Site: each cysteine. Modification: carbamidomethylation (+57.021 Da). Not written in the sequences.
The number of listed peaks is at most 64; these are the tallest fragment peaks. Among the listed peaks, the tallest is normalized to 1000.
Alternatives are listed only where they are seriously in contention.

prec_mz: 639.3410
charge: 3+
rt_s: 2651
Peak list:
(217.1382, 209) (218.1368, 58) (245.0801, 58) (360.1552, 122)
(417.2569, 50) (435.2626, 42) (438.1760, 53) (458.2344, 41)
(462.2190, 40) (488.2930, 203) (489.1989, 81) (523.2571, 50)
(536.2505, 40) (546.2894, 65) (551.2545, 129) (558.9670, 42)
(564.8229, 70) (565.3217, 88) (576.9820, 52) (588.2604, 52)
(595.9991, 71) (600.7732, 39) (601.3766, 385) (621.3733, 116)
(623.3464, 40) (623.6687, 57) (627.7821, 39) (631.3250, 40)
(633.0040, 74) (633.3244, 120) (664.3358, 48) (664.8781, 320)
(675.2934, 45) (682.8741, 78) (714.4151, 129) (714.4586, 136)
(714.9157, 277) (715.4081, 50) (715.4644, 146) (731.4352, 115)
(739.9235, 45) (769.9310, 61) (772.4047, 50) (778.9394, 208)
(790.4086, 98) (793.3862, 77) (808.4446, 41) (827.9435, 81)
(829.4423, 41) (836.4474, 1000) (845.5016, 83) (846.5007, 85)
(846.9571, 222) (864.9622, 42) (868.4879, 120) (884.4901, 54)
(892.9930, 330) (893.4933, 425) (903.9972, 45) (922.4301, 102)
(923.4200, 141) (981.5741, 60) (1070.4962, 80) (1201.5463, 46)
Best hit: MLDEVSLFLHLVEDKK
Estimated confidence: 99%
Also possible: none in contention
PTMs: none; Elemental formula: C87H142N20O26S; Monoisotopic mass: 1915.0125 Da
Identified fragments: y14(2+) (836.4474) | y15(2+) 13C (893.4933) | y15(2+) (892.9930) | y11(2+) (664.8781) | a2 (217.1382) | y13(2+) (778.9394) | y12(2+) (714.4151) | b3 (360.1552) | y7 (868.4879) | y10(2+) (621.3733) | y6 (731.4352) | y9(2+) 13C (565.3217) | b4 (489.1989) | y14-NH3(2+) (827.9435) | y9(2+) (564.8229) | y13-H2O(2+) (769.9310) | y8 (981.5741) | y15-NH3(2+) (884.4901) | b5 (588.2604) | b6 (675.2934)
Apparently also in the isolation window: DANHLIEEFMLLANRK (3+, m/z 638.67): y3 (417.2569) | y4 (488.2930) | b5 (551.2545) | y5 (601.3766) | b6 (664.3358) | y6 (714.4586) | b7 (793.3862) | y7 (845.5016) | b8 (922.4301)

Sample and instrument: The sample is from Flavobacterium sp. F52. Conditions of this sample: strain: DSM2064 (UW101); material: whole cells; medium: minimal A medium with glucose. The sample was digested using trypsin. MS used: Orbitrap Fusion.